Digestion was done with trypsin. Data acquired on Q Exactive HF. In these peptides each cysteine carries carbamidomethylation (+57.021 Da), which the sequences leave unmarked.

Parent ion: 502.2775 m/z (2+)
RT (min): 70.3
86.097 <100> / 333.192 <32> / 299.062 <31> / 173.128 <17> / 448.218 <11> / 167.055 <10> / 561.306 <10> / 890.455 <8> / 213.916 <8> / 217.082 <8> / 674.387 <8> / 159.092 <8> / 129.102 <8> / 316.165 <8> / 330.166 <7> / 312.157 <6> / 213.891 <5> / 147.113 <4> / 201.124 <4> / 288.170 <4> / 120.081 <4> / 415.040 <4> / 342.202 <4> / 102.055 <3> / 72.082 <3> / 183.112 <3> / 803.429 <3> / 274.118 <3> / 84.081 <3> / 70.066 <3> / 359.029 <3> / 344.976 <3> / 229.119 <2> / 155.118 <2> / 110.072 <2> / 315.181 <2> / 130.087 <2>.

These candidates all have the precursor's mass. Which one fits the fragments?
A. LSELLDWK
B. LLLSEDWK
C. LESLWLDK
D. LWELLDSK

Choice A (LSELLDWK).

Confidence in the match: secure, 99%
Explained peaks: imm L/I (86.097) | y2 (333.192) | a2 (173.128) | y3 (448.218) | y4 (561.306) | y7 (890.455) | internal SE (217.082) | y5 (674.387) | imm W (159.092) | y1-H2O (129.102) | y2-NH3 (316.165) | b3 (330.166) | b3-H2O (312.157) | y1 (147.113) | b2 (201.124) | internal LLD (342.202) | imm E (102.055) | b2-H2O (183.112) | y6 (803.429) | imm K-NH3 (84.081) | internal LD (229.119) | y2-H2O (315.181) | y1-NH3 (130.087)